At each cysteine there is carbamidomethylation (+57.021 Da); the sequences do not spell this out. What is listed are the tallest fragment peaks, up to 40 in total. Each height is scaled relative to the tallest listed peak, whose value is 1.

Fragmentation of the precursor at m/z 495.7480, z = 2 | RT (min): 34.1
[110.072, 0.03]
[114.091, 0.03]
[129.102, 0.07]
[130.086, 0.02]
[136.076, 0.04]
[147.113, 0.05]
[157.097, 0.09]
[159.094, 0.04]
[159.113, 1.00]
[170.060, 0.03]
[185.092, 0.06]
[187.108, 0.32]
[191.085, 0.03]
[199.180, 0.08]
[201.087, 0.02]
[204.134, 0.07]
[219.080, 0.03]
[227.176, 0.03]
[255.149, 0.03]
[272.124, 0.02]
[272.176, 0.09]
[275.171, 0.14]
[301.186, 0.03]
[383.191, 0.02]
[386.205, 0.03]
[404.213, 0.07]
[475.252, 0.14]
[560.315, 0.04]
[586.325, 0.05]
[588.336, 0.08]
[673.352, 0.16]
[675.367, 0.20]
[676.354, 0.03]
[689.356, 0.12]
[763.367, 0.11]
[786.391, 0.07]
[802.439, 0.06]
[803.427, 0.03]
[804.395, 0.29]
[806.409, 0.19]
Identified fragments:
m/z 147.113: y1 +K
m/z 204.134: y2 +G
m/z 275.171: y3 +A
m/z 404.213: y4 +E
m/z 475.252: y5 +A
m/z 588.336: y6 +L
m/z 804.395: y8 +M(+15.99)S(-18.01)
m/z 187.108: b2 +SV
m/z 129.102: y1-H2O
m/z 130.086: y1-NH3
m/z 386.205: y4-H2O
m/z 786.391: y8-H2O
m/z 159.113: a2
m/z 201.087: internal-AE
m/z 272.124: internal-AEA
m/z 383.191: internal-S(-18.01)LAE
Candidates, best first:
1. SVM(+15.99)S(-18.01)LAEAGK (prob. 85%)
2. anything else (prob. 15%)
Modifications: oxidation on M3 and dehydration on S4; Chemical formula: C41H71N11O15S; Precursor mass error: -3.8 ppm; Cleavages seen: 7 of 9; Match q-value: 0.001; Observed mass: 989.481 Da; Order taken from the database: S1-V2, M3-S4

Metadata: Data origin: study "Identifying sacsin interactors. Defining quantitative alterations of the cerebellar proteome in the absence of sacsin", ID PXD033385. Organisms in this study: Homo sapiens and Mus musculus. Conditions of this sample: strain: C57BL/6; material: cerebellum; genotype: Sacs knockout; extract: whole tissue lysate (8 M urea); method: Orbitrap Exploris 480. For digestion, trypsin was used. Acquired with HCD fragmentation.